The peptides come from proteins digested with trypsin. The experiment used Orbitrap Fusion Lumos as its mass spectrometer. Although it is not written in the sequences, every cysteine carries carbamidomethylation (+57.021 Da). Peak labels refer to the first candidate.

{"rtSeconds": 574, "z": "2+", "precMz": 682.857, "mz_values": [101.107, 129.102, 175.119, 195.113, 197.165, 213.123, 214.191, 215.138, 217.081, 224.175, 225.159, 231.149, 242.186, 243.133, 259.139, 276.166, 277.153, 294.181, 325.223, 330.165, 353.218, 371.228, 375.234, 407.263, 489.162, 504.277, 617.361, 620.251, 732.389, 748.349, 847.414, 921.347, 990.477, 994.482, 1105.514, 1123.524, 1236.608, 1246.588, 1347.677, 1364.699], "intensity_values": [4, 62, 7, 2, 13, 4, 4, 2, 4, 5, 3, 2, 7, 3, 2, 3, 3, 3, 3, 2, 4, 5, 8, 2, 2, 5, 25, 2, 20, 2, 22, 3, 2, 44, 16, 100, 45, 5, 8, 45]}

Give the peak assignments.
mz,ion
175.119,y1 +R
276.166,y2 +T
375.234,y3 +V
504.277,y4 +E
617.361,y5 +L
732.389,y6 +D
847.414,y7 +D
994.482,y8 +F
1123.524,y9 +E
1236.608,y10 +I
242.186,b2 +KI
371.228,b3 +E
748.349,b6 +FDD
990.477,b8 +LE
259.139,y2-NH3
1105.514,y9-H2O
224.175,b2-H2O
225.159,b2-NH3
353.218,b3-H2O
101.107,a1
214.191,a2
1364.699,precursor
215.138,int. IE-CO
243.133,int. IE
330.165,int. EVT

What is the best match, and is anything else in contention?
KIEFDDLEVTR (0.99)